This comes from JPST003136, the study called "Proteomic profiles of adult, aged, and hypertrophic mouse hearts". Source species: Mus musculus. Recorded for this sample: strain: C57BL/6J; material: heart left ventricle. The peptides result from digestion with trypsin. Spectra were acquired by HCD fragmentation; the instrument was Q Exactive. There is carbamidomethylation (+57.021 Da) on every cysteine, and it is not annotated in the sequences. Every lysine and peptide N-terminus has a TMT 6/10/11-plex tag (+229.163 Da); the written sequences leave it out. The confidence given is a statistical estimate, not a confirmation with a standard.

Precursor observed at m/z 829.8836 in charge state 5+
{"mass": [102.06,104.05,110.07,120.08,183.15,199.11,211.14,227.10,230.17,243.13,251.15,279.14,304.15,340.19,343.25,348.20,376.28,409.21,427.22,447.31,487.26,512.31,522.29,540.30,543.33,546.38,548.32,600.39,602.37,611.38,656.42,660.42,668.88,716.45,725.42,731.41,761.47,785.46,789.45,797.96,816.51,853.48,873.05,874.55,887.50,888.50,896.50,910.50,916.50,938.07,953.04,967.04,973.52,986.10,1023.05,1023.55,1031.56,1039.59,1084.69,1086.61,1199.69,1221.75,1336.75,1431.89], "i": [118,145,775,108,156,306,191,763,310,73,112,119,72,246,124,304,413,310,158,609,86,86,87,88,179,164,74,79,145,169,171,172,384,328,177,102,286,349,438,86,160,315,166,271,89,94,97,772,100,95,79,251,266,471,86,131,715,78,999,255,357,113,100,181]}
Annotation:
376.28  y1+ +K
447.31  y2+ +A
546.38  y3+ +V
660.42  y4+ +N
761.47  y5+ +T
874.55  y6+ +I
1084.69  y8+ +PI
1221.75  y9+ +H
611.38  y9++
1431.89  y11+ +PI
716.45  y11++
816.51  y13++ +SL
873.05  y14++ +I
986.10  y16++ +PE
343.25  b1+ +I
543.33  b3+ +AE
656.42  b4+ +L
785.46  b5+ +E
916.50  b6+ +M
973.52  b7+ +G
1086.61  b8+ +L
1199.69  b9+ +L
1336.75  b10+ +H
668.88  b10++
725.42  b11++ +L
789.45  b12++ +Q
853.48  b13++ +Q
910.50  b14++ +N
967.04  b15++ +I
1031.56  b16++ +E
602.37  y9-H2O++
1023.05  b16-NH3++
888.50  a6+
183.15  int. IP-CO
199.11  int. PE-CO
211.14  int. IP
227.10  int. PE
243.13  int. EL
251.15  int. LH
340.19  int. EIP
348.20  int. PIH
427.22  int. PEIS
540.30  int. PEISL
102.06  immonium E
104.05  immonium M
110.07  immonium H
230.17  tag ion
1023.55  b16-NH3++ iso1
Putative peptide: IAELEMGLLHLQQNIEIPEISLPIHPIITNVAK
Confidence: 0.99
Alternatives: none
Chemical formula: C184[13C]8H320N44[15N]2O52S
Explained intensity: 89%
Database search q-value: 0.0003
Protein match: Cytoplasmic dynein 1 heavy chain 1 (Dync1h1, Q9JHU4)
Residues: 184-216
Neutral mass: 4144.382 Da